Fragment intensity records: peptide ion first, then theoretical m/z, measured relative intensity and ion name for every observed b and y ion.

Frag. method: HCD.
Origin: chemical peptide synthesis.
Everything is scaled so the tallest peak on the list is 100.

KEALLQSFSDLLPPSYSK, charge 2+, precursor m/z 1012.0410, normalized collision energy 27
234.14 3% <y2>
258.14 1% <b2>
329.18 1% <b3>
397.21 3% <y3>
442.27 4% <b4>
555.35 8% <b5>
581.29 8% <y5>
678.35 100% <y6>
683.41 6% <b6>
770.44 3% <b7>
791.43 5% <y7>
904.51 5% <y8>
917.51 3% <b8>
1004.54 4% <b9>
1019.54 3% <y9>
1106.57 3% <y10>
1119.57 6% <b10>
1232.65 6% <b11>
1253.64 5% <y11>
1340.67 8% <y12>
1345.74 49% <b12>
1468.73 5% <y13>
1581.82 1% <y14>

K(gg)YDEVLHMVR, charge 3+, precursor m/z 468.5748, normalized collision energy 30
136.07 25% <immonium Y>
175.12 24% <y1>
203.12 2% <y3(2+)>
271.65 54% <y4(2+)>
274.19 14% <y2>
328.19 20% <y5(2+)>
377.72 16% <y6(2+)>
405.23 63% <y3>
442.24 18% <y7(2+)>
499.76 98% <y8(2+)>
521.24 8% <b3>
542.29 100% <y4>
581.29 97% <y9(2+)>
650.28 11% <b4>
655.37 51% <y5>
749.35 15% <b5>
754.44 14% <y6>
862.43 7% <b6>
883.48 10% <y7>
998.51 19% <y8>
999.49 9% <b7>
1161.57 7% <y9>

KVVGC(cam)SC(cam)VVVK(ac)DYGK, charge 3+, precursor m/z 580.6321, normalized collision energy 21
147.11 3% <y1>
204.13 5% <y2>
228.17 1% <b2>
326.67 4% <y5(2+)>
327.24 6% <b3>
367.20 5% <y3>
376.20 22% <y6(2+)>
396.18 15% <b7(2+)>
425.74 36% <y7(2+)>
445.71 37% <b8(2+)>
475.27 6% <y8(2+)>
482.22 14% <y4>
495.25 33% <b9(2+)>
544.29 7% <b5>
544.78 9% <b10(2+)>
555.29 2% <y9(2+)>
629.84 5% <b11(2+)>
631.32 3% <b6>
652.33 42% <y5>
687.35 4% <b12(2+)>
707.33 4% <y12(2+)>
751.40 100% <y6>
756.86 6% <y13(2+)>
791.35 36% <b7>
797.39 1% <b14(2+)>
806.40 3% <y14(2+)>
850.47 75% <y7>
890.42 62% <b8>
949.54 13% <y8>
989.49 21% <b9>
1088.56 4% <b10>

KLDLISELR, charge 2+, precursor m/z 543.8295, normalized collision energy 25
175.12 8% <y1>
242.19 22% <b2>
288.20 56% <y2>
357.21 24% <b3>
417.25 5% <y3>
470.30 13% <b4>
479.78 1% <y8(2+)>
504.28 41% <y4>
583.38 18% <b5>
617.36 39% <y5>
670.41 2% <b6>
730.45 37% <y6>
799.46 28% <b7>
845.47 100% <y7>
912.54 4% <b8>
958.56 74% <y8>

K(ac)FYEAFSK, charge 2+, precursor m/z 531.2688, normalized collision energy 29
147.11 8% <y1>
234.14 19% <y2>
318.18 28% <b2>
381.21 12% <y3>
452.25 17% <y4>
481.24 9% <b3>
581.29 20% <y5>
610.29 3% <b4>
681.32 3% <b5>
744.36 100% <y6>
828.39 2% <b6>
891.42 37% <y7>

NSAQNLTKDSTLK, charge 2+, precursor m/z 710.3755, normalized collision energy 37
147.11 52% <y1>
202.08 100% <b2>
260.20 31% <y2>
273.12 55% <b3>
361.24 13% <y3>
401.18 13% <b4>
448.28 47% <y4>
510.29 7% <y9(2+)>
515.22 11% <b5>
563.30 46% <y5>
574.32 7% <y10(2+)>
609.84 19% <y11(2+)>
628.30 20% <b6>
653.35 16% <y12(2+)>
691.40 32% <y6>
729.35 2% <b7>
792.45 86% <y7>
905.53 47% <y8>
972.47 8% <b9>
1019.57 71% <y9>
1059.51 3% <b10>
1147.63 21% <y10>
1160.55 2% <b11>
1218.67 22% <y11>

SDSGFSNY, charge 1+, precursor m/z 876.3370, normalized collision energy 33
182.08 16% <y1>
203.07 17% <b2>
290.10 40% <b3>
296.12 46% <y2>
347.12 100% <b4>
383.16 27% <y3>
494.19 58% <b5>
581.22 27% <b6>

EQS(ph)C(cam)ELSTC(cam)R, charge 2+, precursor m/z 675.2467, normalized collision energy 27
175.12 7% <y1>
258.11 11% <b2>
335.15 17% <y2>
425.11 1% <b3>
436.20 34% <y3>
463.20 1% <y7(2+)>
523.23 100% <y4>
610.73 3% <y9(2+)>
636.31 56% <y5>
714.18 2% <b5>
765.36 27% <y6>
925.39 14% <y7>
1092.39 16% <y8>

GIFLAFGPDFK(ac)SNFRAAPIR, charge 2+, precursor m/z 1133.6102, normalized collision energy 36
171.11 13% <b2>
175.12 35% <y1>
318.18 70% <b3>
385.26 14% <y3>
431.27 12% <b4>
456.29 11% <y4>
502.30 6% <b5>
527.33 15% <y5>
674.88 100% <y11(2+)>
780.92 9% <y13(2+)>
809.43 18% <y14(2+)>
882.96 13% <y15(2+)>
918.47 8% <b9>
975.02 6% <y17(2+)>
1048.56 8% <y18(2+)>
1348.75 6% <y11>
1617.85 3% <y14>

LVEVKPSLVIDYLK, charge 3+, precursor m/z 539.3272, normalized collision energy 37
147.11 30% <y1>
213.16 35% <b2>
260.20 18% <y2>
342.20 9% <b3>
423.26 23% <y3>
441.27 6% <b4>
524.31 9% <y9(2+)>
538.29 30% <y4>
588.36 16% <y10(2+)>
651.37 35% <y5>
702.41 3% <y12(2+)>
735.43 7% <b13(2+)>
750.44 16% <y6>
751.95 3% <y13(2+)>
753.45 14% <b7>
863.52 10% <y7>
866.53 6% <b8>
950.56 14% <y8>
965.60 2% <b9>
1047.61 100% <y9>
1175.70 7% <y10>
1274.77 2% <y11>

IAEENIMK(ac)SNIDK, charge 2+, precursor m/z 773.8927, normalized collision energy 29
147.11 6% <y1>
185.13 32% <b2>
262.14 16% <y2>
314.17 14% <b3>
375.22 5% <y3>
443.21 8% <b4>
489.27 11% <y4>
557.26 15% <b5>
576.30 38% <y5>
670.34 12% <b6>
681.83 1% <y11(2+)>
717.35 3% <y12(2+)>
746.40 37% <y6>
801.38 2% <b7>
877.44 100% <y7>
971.49 2% <b8>
990.53 27% <y8>
1104.57 40% <y9>
1233.61 25% <y10>
1285.65 3% <b11>
1362.66 21% <y11>
1433.69 13% <y12>

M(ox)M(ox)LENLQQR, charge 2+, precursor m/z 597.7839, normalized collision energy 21
175.12 23% <y1>
295.08 84% <b2>
303.18 41% <y2>
408.16 45% <b3>
431.24 58% <y3>
524.27 6% <y8(2+)>
537.20 42% <b4>
544.32 27% <y4>
651.25 14% <b5>
658.36 71% <y5>
764.33 24% <b6>
787.41 94% <y6>
892.39 17% <b7>
900.49 100% <y7>
1020.45 9% <b8>
1047.53 7% <y8>

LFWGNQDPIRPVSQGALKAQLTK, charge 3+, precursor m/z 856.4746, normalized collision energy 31
147.11 15% <y1>
248.16 9% <y2>
261.16 25% <b2>
361.24 10% <y3>
465.29 6% <y9(2+)>
504.26 6% <b4>
560.34 10% <y5>
572.84 5% <y11(2+)>
688.44 5% <y6>
748.95 12% <y14(2+)>
801.52 5% <y7>
848.43 5% <b15(2+)>
854.02 100% <y16(2+)>
911.53 32% <y17(2+)>
929.58 9% <y9>
975.56 13% <y18(2+)>
1032.58 17% <y19(2+)>
1061.09 91% <y20(2+)>
1154.13 54% <y21(2+)>
1227.63 7% <b10>
1340.79 5% <y13>